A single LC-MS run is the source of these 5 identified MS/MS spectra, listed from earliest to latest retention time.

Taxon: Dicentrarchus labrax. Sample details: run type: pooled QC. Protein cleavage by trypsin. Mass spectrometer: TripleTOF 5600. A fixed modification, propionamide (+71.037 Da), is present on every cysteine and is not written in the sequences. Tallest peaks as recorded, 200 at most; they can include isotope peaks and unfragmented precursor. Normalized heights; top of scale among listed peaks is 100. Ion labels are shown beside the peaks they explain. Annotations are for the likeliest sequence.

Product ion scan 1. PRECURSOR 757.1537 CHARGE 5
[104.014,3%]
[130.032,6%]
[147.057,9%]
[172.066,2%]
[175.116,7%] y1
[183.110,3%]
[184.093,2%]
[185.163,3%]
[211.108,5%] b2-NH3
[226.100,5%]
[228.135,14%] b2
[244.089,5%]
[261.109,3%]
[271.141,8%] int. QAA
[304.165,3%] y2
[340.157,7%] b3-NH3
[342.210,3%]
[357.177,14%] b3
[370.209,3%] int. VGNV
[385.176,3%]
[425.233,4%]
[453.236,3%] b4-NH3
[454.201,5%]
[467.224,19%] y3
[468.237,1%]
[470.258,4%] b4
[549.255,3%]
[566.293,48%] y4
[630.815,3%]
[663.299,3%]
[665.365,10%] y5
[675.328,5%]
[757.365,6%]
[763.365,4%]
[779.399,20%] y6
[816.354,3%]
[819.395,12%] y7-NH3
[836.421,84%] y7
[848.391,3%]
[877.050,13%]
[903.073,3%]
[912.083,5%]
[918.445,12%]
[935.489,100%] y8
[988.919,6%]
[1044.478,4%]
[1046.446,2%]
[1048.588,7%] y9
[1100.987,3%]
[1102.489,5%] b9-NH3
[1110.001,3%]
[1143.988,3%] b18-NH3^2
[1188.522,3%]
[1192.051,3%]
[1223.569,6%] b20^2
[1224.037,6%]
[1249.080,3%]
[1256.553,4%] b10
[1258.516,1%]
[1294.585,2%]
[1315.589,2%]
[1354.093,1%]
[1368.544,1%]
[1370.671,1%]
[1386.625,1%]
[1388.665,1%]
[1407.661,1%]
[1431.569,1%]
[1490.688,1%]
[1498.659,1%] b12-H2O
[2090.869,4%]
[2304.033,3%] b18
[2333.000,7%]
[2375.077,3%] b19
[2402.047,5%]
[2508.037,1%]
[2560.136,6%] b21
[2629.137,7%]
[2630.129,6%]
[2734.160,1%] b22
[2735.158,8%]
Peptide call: LNELNDEQYHIM(ox)HQHQEQAANCIVGNVVYER
Confidence: 99%

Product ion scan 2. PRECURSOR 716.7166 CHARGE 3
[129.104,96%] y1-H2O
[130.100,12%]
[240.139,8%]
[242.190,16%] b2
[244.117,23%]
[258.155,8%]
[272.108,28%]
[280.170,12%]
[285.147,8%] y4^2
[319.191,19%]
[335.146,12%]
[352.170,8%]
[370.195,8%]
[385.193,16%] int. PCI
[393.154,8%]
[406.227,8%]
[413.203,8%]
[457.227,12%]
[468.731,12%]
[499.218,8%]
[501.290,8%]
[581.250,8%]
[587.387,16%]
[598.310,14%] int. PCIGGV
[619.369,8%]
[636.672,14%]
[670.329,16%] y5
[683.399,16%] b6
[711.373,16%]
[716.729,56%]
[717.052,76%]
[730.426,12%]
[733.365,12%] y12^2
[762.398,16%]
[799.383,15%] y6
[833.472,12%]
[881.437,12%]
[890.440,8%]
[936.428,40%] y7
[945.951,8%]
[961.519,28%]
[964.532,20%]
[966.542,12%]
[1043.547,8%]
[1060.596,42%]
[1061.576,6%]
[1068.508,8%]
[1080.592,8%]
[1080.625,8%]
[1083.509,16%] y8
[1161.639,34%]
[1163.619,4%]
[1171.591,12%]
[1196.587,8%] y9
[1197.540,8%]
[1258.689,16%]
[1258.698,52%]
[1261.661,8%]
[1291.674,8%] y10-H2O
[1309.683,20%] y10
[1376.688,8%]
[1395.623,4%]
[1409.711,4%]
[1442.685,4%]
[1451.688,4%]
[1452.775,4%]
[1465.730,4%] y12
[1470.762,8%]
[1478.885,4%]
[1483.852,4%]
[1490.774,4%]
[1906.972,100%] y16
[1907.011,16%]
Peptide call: IKPCIGGVILFHETMYQK
Confidence: 90%

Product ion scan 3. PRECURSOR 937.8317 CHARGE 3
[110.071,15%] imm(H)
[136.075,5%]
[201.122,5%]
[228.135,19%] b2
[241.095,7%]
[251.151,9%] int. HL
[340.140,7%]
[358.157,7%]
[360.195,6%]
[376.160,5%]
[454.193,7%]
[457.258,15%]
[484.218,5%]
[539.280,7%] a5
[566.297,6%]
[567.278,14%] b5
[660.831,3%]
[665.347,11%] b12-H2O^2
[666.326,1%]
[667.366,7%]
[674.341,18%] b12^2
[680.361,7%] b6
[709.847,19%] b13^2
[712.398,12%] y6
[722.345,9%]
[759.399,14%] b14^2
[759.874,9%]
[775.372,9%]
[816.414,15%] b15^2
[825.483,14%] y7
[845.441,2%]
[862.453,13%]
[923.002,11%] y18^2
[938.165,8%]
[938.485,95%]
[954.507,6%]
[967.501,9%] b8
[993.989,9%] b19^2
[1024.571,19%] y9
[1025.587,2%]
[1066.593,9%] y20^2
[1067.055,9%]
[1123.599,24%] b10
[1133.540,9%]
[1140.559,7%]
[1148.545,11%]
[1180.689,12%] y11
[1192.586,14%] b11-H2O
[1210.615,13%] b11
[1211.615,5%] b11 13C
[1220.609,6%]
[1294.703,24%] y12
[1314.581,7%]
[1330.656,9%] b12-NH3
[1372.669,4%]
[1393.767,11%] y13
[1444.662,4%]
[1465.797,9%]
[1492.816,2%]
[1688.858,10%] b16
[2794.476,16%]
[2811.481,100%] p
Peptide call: INMAHLCIVGSHAVNGVAQIHSDILK
Confidence: 99%

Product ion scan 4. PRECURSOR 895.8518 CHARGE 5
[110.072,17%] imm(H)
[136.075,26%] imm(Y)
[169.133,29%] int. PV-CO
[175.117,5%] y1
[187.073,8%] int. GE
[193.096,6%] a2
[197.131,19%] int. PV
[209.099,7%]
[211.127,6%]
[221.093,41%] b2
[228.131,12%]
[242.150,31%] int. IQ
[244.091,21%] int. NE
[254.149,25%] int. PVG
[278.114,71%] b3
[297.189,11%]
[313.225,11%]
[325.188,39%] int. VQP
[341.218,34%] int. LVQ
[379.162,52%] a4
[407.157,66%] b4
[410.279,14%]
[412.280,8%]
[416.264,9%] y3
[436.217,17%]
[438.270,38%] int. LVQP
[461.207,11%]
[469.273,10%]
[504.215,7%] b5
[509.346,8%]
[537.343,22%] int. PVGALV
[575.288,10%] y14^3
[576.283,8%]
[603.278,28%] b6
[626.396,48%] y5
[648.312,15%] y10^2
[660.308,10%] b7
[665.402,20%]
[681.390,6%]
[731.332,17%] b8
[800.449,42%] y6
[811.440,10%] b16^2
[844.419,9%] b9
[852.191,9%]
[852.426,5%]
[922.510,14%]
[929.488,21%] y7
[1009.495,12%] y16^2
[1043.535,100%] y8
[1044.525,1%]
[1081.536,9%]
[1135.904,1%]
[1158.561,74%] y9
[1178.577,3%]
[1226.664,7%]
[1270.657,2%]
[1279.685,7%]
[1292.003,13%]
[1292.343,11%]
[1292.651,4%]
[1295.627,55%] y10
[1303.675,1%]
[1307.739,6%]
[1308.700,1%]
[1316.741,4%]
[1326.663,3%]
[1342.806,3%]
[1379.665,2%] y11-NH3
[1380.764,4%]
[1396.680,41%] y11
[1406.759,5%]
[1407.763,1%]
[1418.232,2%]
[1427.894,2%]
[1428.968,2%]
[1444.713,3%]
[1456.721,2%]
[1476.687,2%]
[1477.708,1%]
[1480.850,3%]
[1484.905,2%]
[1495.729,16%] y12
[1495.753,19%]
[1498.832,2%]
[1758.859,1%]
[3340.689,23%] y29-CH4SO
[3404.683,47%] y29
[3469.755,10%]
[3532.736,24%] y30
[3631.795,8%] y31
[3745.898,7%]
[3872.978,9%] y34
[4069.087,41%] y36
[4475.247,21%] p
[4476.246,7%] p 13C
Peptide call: YGGEPVGALVQPSLRPLM(ox)PSIAHAM(ox)FLDVTHDNECPIQLR
Confidence: 98%

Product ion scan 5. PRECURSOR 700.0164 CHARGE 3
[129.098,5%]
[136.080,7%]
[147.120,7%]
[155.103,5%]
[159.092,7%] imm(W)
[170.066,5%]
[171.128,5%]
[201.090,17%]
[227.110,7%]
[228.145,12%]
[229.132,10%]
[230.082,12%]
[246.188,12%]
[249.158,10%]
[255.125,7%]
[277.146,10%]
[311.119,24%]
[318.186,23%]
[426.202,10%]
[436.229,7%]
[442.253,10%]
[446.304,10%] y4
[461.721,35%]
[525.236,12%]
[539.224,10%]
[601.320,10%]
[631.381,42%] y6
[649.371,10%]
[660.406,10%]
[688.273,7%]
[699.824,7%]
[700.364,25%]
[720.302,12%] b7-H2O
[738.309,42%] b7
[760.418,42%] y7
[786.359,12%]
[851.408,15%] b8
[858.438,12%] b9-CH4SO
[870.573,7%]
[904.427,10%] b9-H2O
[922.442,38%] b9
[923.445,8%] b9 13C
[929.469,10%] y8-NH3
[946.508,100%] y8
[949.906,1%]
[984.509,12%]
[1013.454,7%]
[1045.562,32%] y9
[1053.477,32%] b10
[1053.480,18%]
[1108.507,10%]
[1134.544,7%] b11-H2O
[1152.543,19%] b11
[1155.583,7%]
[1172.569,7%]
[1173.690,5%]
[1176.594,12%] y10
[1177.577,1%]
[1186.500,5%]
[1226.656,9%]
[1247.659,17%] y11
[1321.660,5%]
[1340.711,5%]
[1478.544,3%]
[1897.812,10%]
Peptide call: YM(ox)SSGPVLAMVWEGQSIVK
Confidence: 90%